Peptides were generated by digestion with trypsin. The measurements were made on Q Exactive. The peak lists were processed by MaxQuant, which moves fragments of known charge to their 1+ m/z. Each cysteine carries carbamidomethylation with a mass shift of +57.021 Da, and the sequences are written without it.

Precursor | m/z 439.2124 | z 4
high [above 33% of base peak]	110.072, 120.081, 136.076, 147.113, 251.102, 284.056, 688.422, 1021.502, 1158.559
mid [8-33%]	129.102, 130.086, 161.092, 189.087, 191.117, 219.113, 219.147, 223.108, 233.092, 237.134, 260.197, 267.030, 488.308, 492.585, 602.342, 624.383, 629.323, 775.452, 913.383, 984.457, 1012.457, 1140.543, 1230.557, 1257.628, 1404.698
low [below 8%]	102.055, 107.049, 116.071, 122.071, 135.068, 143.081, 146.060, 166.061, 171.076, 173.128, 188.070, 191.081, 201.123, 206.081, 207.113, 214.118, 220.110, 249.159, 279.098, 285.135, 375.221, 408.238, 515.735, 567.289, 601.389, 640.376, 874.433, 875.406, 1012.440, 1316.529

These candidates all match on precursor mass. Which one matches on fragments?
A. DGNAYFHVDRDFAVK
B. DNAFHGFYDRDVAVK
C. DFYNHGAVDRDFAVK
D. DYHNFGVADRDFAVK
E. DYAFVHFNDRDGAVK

E

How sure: 99%
Peaks accounted for: a2 = 251.102; y10 = 1158.559; imm Y = 136.076; imm F = 120.081; y9 = 1021.502; imm H = 110.072; y1 = 147.113; y1-NH3 = 130.086; y1-H2O = 129.102; internal-AF-CO = 191.117; internal-AF = 219.113; y12 = 1404.698; y11 = 1257.628; y11²⁺ = 629.323; y13³⁺ = 492.585; internal-VH = 237.134; y10-H2O = 1140.543; y8 = 874.433; b2 = 279.098; internal-HF = 285.135